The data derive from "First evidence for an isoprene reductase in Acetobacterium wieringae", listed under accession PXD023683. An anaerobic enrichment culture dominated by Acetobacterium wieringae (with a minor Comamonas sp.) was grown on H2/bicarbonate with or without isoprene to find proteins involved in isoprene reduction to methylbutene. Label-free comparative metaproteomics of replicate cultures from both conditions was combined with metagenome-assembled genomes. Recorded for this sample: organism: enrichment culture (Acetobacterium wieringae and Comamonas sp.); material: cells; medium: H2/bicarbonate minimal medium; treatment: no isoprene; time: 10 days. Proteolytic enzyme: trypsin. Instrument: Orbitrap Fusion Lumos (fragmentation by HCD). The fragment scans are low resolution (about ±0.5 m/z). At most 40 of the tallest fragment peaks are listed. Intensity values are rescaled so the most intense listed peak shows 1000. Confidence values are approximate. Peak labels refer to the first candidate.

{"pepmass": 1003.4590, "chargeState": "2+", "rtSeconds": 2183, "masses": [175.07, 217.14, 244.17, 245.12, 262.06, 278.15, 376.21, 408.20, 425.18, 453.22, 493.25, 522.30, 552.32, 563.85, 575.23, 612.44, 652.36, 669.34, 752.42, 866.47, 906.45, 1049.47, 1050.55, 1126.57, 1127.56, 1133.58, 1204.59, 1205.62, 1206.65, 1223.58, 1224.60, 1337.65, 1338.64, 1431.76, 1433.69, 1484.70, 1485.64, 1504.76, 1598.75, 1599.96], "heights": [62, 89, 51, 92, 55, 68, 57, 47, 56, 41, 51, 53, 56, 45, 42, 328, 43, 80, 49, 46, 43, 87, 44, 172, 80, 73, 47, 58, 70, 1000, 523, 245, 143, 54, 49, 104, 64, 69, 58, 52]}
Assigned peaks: y10 = 1223.58; y10+i = 1224.60; y10(2+) = 612.44; y11 = 1337.65; y9 = 1126.57; y11+i = 1338.64; y12 = 1484.70; b2 = 245.12; a2 = 217.14; y9+i = 1127.56; b5 = 669.34; y10-NH3 = 1206.65; y12+i = 1485.64; y1 = 175.07; y10-H2O = 1205.62; y13 = 1598.75; y4 = 552.32; b4 = 522.30; y6 = 752.42; b3 = 408.20; y7 = 866.47; y9(2+) = 563.85; b5-NH3 = 652.36; y3 = 453.22
Leading candidate: MLYNFNPPYNAEVYDR, near certain, 99%
Mods: none
Chemical formula: C92H128N22O27S
Theoretical neutral mass: 2004.9040 Da
Error: -0.3 ppm
Share of listed intensity explained: 80%
Bond coverage: 11 of 15
Residues whose order the peaks leave open: M1-L2, P8-Y9, A11-E12, Y14-D15